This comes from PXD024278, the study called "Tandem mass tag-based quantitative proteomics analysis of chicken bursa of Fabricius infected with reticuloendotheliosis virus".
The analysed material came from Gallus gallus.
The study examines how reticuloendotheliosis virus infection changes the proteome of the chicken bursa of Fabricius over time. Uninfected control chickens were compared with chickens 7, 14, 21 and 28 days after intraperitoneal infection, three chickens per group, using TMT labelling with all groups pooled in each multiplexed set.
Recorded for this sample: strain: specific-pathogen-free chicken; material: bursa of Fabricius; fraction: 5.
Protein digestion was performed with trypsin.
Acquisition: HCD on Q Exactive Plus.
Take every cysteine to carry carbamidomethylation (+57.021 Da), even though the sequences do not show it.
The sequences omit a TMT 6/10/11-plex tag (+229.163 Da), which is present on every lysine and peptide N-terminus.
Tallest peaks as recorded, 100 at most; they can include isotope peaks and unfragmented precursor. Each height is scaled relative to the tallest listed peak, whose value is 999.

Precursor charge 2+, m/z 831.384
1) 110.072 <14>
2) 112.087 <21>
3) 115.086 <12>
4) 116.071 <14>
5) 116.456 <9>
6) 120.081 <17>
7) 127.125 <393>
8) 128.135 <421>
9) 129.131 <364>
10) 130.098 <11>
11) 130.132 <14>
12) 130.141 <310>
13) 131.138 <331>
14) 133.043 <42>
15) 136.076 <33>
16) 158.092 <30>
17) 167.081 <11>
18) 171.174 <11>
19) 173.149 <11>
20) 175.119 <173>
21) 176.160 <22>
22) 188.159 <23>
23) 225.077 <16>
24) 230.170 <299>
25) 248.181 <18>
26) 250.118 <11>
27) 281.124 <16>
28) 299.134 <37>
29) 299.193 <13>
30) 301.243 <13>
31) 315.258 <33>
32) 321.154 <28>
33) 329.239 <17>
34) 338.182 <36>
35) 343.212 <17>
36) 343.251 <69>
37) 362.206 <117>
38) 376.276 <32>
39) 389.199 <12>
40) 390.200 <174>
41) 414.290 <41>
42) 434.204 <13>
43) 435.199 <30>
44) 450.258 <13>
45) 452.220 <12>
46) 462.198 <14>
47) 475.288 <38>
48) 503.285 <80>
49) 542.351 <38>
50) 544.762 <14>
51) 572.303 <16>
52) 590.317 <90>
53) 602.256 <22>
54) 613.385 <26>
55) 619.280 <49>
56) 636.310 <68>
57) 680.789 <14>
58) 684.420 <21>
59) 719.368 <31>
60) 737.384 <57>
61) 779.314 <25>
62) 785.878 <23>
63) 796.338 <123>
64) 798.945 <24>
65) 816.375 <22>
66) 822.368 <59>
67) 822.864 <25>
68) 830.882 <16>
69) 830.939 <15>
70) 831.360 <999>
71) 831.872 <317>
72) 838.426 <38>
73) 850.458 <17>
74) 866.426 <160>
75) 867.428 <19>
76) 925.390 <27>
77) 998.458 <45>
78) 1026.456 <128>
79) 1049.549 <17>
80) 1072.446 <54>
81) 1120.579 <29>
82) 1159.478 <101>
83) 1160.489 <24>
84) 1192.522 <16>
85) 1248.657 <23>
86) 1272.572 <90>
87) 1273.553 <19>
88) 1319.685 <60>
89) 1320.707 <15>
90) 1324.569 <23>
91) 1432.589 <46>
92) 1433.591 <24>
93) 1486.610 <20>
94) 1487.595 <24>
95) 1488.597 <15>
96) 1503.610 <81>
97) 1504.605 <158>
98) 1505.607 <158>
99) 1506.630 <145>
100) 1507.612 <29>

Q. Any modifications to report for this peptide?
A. None to report.

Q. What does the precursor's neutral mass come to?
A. With 1.00728 as the proton mass, (m/z − 1.00728) × 2 = 1660.753 Da.

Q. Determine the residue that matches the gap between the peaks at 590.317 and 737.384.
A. Peak-to-peak difference 147.067; matches phenylalanine (F), residue mass 147.068.

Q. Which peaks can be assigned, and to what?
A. 175.119 -> y1 | 338.182 -> y2 | 452.220 -> y3 | 636.310 -> y5 | 796.338 -> y6 | 925.390 -> y7 | 1072.446 -> y8 | 1159.478 -> y9 | 1272.572 -> y10 | 390.200 -> b1 | 503.285 -> b2 | 590.317 -> b3 | 737.384 -> b4 | 866.426 -> b5 | 1026.456 -> b6 | 158.092 -> y1-17 | 321.154 -> y2-17 | 435.199 -> y3-17 | 619.280 -> y5-17 | 779.314 -> y6-17 | 572.303 -> b3-18 | 719.368 -> b4-18 | 1192.522 -> b8-18 | 362.206 -> a1 | 475.288 -> a2 | 838.426 -> a5 | 998.458 -> a6 | 281.124 -> int(PSN-18) | 299.134 -> int(PSN) | 462.198 -> int(PSNY) | 112.087 -> imm R-17 | 120.081 -> imm F | 133.043 -> imm C(cam) | 136.076 -> imm Y | 230.170 -> whole tag | 127.125 -> reporter ion | 128.135 -> reporter ion | 129.131 -> reporter ion | 130.132 -> reporter ion | 130.141 -> reporter ion | 131.138 -> reporter ion | 867.428 -> b5 iso1 | 1160.489 -> y9 iso1

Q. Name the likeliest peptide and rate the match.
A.
  CLSFECPSNYR | 99%

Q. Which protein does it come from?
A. Fibulin-2 (FBLN2, A0A8V1A9U7), residues 1063 to 1073.

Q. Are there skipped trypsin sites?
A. None.

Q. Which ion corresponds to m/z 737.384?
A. m/z 737.384 represents b4, namely the first 4 residues (CLSF), charge 1+.